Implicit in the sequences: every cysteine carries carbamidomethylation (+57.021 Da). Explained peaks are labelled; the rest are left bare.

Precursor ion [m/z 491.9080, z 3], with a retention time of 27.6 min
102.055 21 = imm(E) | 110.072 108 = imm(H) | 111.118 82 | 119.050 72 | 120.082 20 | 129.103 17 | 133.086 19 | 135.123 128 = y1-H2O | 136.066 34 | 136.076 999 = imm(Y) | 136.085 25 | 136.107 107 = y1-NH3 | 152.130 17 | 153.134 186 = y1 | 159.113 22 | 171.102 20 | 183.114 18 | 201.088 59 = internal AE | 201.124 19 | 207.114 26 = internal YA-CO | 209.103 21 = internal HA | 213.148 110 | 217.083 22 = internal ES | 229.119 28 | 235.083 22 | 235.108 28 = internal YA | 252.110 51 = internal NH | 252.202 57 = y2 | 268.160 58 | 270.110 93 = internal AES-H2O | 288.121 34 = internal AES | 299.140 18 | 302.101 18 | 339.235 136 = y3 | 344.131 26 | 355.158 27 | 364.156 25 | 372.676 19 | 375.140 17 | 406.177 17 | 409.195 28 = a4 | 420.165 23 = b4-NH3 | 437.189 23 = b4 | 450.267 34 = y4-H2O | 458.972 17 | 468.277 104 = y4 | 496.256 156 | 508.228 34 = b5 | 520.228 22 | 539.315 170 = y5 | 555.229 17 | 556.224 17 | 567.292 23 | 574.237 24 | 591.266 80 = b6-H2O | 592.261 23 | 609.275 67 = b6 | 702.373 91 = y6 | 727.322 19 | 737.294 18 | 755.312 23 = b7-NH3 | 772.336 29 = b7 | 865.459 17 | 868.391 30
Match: ANNHATYYAESVK[Label:13C(6)] 99%
Chemical formula: C58[13C]6H94N18O22; Calculated monoisotopic mass: 1472.6991 Da; Precursor mass error: +2.1 ppm; Share of listed intensity explained: 71%; Protein's organism: Mus musculus; Neutral mass: 1472.702 Da; Stretches of unproven order: A1-H4

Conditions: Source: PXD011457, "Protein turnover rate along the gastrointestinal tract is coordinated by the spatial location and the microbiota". This one is from Mus musculus. Enzymatic digestion was performed using trypsin. Precursor fragmentation: HCD.